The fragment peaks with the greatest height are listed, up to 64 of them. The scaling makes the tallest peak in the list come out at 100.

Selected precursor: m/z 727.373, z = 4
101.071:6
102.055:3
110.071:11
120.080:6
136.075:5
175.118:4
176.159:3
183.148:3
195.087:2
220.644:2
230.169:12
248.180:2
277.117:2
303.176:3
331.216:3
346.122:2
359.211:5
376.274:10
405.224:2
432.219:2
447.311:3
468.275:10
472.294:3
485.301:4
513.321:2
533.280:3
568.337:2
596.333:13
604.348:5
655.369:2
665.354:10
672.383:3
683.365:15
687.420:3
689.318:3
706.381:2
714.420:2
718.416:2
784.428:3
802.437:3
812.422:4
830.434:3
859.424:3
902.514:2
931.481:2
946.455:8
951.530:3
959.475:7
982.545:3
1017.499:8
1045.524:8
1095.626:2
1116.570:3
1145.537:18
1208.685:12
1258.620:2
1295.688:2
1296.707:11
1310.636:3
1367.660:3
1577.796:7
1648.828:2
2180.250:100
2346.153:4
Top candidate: (+229.16)-THQSFEADLAPLGHQVSGIQEEAGR
Probability correct: 99%
Formula: C122[13C]4H197N36[15N]O42
Theoretical neutral mass: 2905.4521 Da
Bond coverage: 18 of 24
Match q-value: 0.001
Stretches of unproven order: A7-D8, P11-L12, H14-Q15, G18-I19, Q20-E21, A23-G24
What each peak is: 1145.537 b8; 683.365 b4; 596.333 b3; 230.169 whole tag; 110.071 H immonium; 468.275 b2; 665.354 b4-H2O; 1045.524 y10; 946.455 y9; 1577.796 y15; 959.475 b6; 120.080 F immonium; 101.071 Q immonium; 175.118 y1; 812.422 b5-H2O; 303.176 y3; 331.216 b1; 802.437 a5; 830.434 b5; 533.280 int PLGHQ; 859.424 y8; 102.055 E immonium; 1310.636 y12; 1367.660 y13; 689.318 y6; 432.219 y4; 568.337 a3; 405.224 int PLGH; 1648.828 y16; 655.369 a4; 1258.620 b9; 931.481 a6

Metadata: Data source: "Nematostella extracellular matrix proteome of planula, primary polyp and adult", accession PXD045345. The biological material was derived from Nematostella vectensis. Sample details: material: decellularized mesoglea (extracellular matrix). The proteins were cleaved with trypsin. The peptides were measured on Q Exactive.